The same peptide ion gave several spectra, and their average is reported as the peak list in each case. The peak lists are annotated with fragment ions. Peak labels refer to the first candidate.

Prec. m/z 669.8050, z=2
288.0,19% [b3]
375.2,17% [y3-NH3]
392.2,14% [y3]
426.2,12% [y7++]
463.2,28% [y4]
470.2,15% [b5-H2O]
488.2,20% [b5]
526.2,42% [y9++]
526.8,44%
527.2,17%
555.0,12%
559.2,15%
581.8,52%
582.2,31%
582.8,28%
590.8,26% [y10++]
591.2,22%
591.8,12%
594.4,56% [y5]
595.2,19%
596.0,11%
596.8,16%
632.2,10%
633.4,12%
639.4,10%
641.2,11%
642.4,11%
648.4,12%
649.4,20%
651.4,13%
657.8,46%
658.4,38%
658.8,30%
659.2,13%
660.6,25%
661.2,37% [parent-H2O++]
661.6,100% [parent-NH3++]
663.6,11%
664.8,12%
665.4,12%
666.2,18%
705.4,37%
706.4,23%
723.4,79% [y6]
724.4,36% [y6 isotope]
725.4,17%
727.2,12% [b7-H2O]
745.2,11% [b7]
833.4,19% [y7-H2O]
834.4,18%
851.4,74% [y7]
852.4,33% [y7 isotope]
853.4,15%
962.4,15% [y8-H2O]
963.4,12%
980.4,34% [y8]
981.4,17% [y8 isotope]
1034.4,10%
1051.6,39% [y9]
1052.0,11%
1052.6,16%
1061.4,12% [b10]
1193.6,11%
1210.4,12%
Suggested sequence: SAEAEKEMANMK
Confidence: secure, 99%
Modifications: none; Theoretical neutral mass: 1337.5955 Da; Matched intensity: 50%; Stretches of unproven order: S1-A2, M11-K12

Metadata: Material from Danio rerio was analysed. Fragmentation by CID. Fragments were measured at unit resolution, so match them within 0.5 m/z.